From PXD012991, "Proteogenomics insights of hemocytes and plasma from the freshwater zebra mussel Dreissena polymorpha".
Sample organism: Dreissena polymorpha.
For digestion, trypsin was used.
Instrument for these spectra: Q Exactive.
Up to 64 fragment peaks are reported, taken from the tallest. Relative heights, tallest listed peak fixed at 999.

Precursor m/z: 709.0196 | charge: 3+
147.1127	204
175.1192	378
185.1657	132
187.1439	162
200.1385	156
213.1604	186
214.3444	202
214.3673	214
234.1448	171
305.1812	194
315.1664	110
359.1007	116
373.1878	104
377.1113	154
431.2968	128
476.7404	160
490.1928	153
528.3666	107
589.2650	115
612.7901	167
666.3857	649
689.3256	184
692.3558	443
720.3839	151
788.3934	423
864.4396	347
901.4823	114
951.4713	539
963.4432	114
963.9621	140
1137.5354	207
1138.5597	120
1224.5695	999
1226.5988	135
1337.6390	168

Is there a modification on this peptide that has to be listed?
Yes, the peptide has carbamidomethylation on C5.

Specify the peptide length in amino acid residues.
Residues: 21.

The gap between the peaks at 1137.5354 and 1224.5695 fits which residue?
The step is 87.0341; serine (S) has residue mass 87.0320 and matches it.

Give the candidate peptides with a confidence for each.
AKDTC(cam)IVISGESGSGKTEASK
Chance of being right: 0.99

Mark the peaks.
- y(1), 147.1127
- int(IV-CO), 185.1657
- b(2), 200.1385
- int(IV), 213.1604
- y(2), 234.1448
- y(3), 305.1812
- b(3), 315.1664
- int(DTC(cam)-H2O), 359.1007
- int(C(cam)IV), 373.1878
- int(DTC(cam)), 377.1113
- int(DTC(cam)I), 490.1928
- y(13)^2, 612.7901
- b(6), 689.3256
- y(7), 720.3839
- b(7), 788.3934
- y(9), 864.4396
- b(8), 901.4823
- y(10), 951.4713
- y(12), 1137.5354
- y(13), 1224.5695
- y(14), 1337.6390

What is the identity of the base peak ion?
The m/z 1224.5695 peak is y(13), meaning the last 13 residues (SGESGSGKTEASK), charge 1+.

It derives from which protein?
Myosin ID (DPMN_061933, A0A9D4HHM2), residues 95 to 115.

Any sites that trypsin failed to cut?
Yes, 2; the enzyme did not cut after K2 and K16.

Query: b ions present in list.
b2, b3, b6, b7 and b8.